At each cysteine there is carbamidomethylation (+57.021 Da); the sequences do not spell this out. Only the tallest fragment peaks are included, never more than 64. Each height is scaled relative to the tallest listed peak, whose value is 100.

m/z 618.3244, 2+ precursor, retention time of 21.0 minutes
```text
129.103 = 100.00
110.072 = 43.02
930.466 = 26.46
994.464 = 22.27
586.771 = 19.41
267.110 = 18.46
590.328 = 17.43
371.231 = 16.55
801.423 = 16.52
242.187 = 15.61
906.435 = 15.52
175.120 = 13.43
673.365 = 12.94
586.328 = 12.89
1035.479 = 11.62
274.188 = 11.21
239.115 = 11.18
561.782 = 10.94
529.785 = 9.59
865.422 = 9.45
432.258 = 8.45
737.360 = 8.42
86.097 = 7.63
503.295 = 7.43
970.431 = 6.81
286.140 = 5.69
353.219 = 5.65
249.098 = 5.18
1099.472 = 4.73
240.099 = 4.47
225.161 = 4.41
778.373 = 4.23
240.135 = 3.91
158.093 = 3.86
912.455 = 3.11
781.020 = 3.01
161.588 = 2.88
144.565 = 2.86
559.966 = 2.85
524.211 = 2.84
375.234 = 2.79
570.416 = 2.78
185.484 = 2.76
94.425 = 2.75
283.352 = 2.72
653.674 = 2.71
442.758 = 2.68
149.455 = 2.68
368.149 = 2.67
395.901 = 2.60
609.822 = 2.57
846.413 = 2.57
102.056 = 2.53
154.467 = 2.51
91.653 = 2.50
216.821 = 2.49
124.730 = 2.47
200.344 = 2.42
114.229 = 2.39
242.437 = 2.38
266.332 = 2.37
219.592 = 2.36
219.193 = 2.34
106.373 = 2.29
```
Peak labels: 175.120 -> y1 +R; 375.234 -> y3 +SL; 432.258 -> y4 +G; 503.295 -> y5 +A; 590.328 -> y6 +S; 737.360 -> y7 +M(ox); 865.422 -> y8 +Q; 994.464 -> y9 +E; 561.782 -> y10(2+) +K; 242.187 -> b2 +LK; 371.231 -> b3 +E; 158.093 -> y1-NH3; 673.365 -> y7-CH4SO; 801.423 -> y8-CH4SO; 930.466 -> y9-CH4SO; 529.785 -> y10-CH4SO(2+); 225.161 -> b2-NH3; 353.219 -> b3-H2O; 586.328 -> precursor-CH4SO(2+); 86.097 -> imm(L/I); 102.056 -> imm(E)
Peptide call: LKEQM(ox)SAGSLR
Posterior probability: 99%
Modified residues: oxidation on M5
Calculated mass: 1234.6340 Da
Mass error: +0.2 ppm
Matched intensity: 41%
Bonds covered: 9 of 10
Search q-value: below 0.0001
Species: Dicentrarchus labrax
Observed mass: 1234.634 Da
Order taken from the database: S9-L10

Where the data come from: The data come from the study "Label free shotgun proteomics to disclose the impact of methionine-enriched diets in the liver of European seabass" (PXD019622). Sample: Dicentrarchus labrax. Sample conditions: material: liver; time: 85 days of feeding. The proteins had been digested by trypsin. The instrument in this experiment was Q Exactive.